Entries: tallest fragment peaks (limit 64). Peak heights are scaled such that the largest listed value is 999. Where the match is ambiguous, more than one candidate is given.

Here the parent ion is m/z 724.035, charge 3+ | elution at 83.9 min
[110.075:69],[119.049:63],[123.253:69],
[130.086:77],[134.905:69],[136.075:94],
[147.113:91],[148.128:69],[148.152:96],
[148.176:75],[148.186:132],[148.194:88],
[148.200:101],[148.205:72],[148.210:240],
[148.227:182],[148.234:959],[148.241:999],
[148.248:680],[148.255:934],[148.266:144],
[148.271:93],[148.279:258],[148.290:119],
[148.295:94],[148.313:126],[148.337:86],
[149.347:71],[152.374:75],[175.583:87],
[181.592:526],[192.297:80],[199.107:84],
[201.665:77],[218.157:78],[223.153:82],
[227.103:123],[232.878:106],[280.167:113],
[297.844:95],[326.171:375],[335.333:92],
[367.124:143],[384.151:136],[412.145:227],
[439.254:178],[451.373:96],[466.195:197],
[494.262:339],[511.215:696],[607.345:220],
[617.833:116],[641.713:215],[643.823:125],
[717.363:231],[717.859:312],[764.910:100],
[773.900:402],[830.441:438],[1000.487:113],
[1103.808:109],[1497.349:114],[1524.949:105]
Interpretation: [-17.0265]-QEGNVILFIDELHTM[+15.9949]VGAGK
Chance of being right: 90%
Other contenders: none close
Mods: cyclisation to pyroglutamate on the N-terminus and oxidation on M15; Elemental formula: C96H152N24O31S; Monoisotopic mass: 2169.0776 Da; Share of listed intensity explained: 21%; Backbone bonds with an ion: 6 of 19; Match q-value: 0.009; Precursor neutral mass: 2169.083 Da; Residues whose order the peaks leave open: Q1-N4, I9-G19
Annotation:
[110.075:69] unknown,[119.049:63] unknown,[123.253:69] unknown,
[130.086:77] y1-NH3+,[134.905:69] unknown,[136.075:94] unknown,
[147.113:91] y1+,[148.128:69] unknown,[148.152:96] unknown,
[148.176:75] unknown,[148.186:132] unknown,[148.194:88] unknown,
[148.200:101] unknown,[148.205:72] unknown,[148.210:240] unknown,
[148.227:182] unknown,[148.234:959] unknown,[148.241:999] unknown,
[148.248:680] unknown,[148.255:934] unknown,[148.266:144] unknown,
[148.271:93] unknown,[148.279:258] unknown,[148.290:119] unknown,
[148.295:94] unknown,[148.313:126] unknown,[148.337:86] unknown,
[149.347:71] unknown,[152.374:75] unknown,[175.583:87] unknown,
[181.592:526] unknown,[192.297:80] unknown,[199.107:84] unknown,
[201.665:77] unknown,[218.157:78] unknown,[223.153:82] unknown,
[227.103:123] unknown,[232.878:106] unknown,[280.167:113] unknown,
[297.844:95] unknown,[326.171:375] unknown,[335.333:92] unknown,
[367.124:143] unknown,[384.151:136] a4+,[412.145:227] b4+,
[439.254:178] unknown,[451.373:96] unknown,[466.195:197] unknown,
[494.262:339] unknown,[511.215:696] b5+,[607.345:220] unknown,
[617.833:116] unknown,[641.713:215] unknown,[643.823:125] y12++,
[717.363:231] y13++,[717.859:312] y13++ 13C,[764.910:100] unknown,
[773.900:402] y14++,[830.441:438] y15++,[1000.487:113] unknown,
[1103.808:109] unknown,[1497.349:114] unknown,[1524.949:105] unknown

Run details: The digestion used trypsin. Acquisition instrument: Orbitrap Eclipse.